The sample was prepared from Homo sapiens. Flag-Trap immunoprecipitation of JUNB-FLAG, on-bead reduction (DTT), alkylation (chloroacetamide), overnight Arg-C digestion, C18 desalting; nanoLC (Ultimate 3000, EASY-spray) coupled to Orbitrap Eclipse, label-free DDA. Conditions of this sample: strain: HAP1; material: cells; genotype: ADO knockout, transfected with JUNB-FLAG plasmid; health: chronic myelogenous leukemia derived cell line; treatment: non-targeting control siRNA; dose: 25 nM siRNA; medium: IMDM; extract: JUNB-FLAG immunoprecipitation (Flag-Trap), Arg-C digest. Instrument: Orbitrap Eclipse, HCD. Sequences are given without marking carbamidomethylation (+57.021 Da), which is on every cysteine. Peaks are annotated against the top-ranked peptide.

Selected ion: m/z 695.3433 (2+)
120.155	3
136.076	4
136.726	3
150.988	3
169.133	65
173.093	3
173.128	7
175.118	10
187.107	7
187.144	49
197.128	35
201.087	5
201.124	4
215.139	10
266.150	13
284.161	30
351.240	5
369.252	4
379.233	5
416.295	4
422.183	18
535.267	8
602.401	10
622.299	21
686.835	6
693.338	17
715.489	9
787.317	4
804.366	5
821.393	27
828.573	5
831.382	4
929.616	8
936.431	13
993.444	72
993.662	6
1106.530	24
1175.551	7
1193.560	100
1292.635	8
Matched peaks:
| m/z | ion |
|---|---|
| 175.118 | y1 +R |
| 622.299 | y5 |
| 693.338 | y6 +A |
| 201.087 | b2 +EA |
| 173.093 | a2 |
| 686.835 | precursor-NH3^2+ |
Candidate: EAPTQGLACVSTR, probability 90%
Molecular formula: C56H96N18O21S | Monoisotopic mass: 1388.6718 Da | Intensity explained: 10% | Bonds covered: 4 of 12 | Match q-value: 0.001 | From protein: Kinesin-like protein KIF26A (KIF26A, Q9ULI4) | Measured neutral mass: 1388.672 Da